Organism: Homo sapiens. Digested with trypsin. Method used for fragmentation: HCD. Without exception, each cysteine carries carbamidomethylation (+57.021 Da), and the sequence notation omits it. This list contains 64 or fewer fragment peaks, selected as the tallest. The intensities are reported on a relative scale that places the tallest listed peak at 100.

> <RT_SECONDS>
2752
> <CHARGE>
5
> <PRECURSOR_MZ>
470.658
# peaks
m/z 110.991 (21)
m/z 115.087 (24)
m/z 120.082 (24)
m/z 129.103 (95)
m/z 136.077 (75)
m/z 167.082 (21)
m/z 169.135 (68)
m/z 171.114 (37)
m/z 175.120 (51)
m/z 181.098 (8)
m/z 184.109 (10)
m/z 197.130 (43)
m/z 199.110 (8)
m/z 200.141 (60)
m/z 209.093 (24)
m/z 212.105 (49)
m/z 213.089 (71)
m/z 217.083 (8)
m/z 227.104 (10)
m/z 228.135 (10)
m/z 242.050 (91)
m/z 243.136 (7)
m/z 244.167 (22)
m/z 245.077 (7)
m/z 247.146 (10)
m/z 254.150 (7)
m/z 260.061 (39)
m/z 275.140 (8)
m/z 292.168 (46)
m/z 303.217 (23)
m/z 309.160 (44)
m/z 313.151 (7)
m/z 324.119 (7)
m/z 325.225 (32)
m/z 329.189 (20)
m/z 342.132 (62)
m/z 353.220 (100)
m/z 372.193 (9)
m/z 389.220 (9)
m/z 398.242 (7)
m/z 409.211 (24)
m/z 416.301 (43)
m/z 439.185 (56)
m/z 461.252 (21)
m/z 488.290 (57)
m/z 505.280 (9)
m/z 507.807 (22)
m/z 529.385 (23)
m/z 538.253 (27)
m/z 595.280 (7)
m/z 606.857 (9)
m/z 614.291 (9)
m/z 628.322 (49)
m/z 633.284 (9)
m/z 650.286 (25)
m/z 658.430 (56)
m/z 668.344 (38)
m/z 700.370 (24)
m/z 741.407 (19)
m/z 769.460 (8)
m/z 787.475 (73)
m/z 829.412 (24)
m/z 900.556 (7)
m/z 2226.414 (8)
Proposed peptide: YKPVPDEPPNPTNIEEILKR
Assignment confidence: 99%
PTMs: none | Chemical formula: C106H169N27O33 | Monoisotopic mass: 2348.2376 Da | Bonds covered: 14 of 19 | From protein: Tropomodulin-4 (TMOD4, Q9NZQ9) | Residues: 170-189 | Organism: Homo sapiens | Observed mass: 2348.254 Da | Residues whose order the peaks leave open: Y1-K2, P5-D6, P8-N10, P11-T12
Annotated peaks:
136.077  imm Y
787.475  y6
342.132  PDE internal
200.141  y3-NH3 2+
488.290  b4
439.185  PDEP internal
658.430  y5
175.120  y1
292.168  b2
309.160  PPN internal
416.301  y3
668.344  b12 2+
325.225  KPV internal
538.253  PVPDE internal
650.286  PDEPPN internal
829.412  b7
409.211  PVPD internal
700.370  b6
529.385  y4
303.217  y2
507.807  y8 2+
389.220  b3
372.193  b3-NH3
606.857  y10 2+
769.460  y6-H2O
275.140  b2-NH3
900.556  y7
324.119  PDE-H2O internal
313.151  NPT internal